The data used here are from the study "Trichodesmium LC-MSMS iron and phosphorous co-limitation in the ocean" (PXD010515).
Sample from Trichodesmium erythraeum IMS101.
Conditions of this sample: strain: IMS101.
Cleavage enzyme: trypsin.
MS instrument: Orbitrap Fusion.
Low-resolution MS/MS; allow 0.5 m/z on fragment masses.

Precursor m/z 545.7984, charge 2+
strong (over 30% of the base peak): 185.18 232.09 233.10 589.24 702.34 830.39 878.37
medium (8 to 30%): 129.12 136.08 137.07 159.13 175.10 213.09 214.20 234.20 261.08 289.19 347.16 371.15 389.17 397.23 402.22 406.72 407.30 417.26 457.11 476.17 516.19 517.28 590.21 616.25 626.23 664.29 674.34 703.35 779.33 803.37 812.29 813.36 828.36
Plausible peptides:
1. FLQILEDGR (secure)
Modifications: none
Chemical formula: C49H79N13O15
Theoretical neutral mass: 1089.5819 Da
Precursor neutral mass: 1089.582 Da
Order not shown by the fragments: F1-L2
Peak assignments: 175.10: y1; 232.09: y2; 347.16: y3; 476.17: y4; 589.24: y5; 702.34: y6; 830.39: y7; 261.08: b2; 389.17: b3; 813.36: y7-NH3; 371.15: b3-H2O; 233.10: a2; 590.21: y5 isotope; 703.35: y6 isotope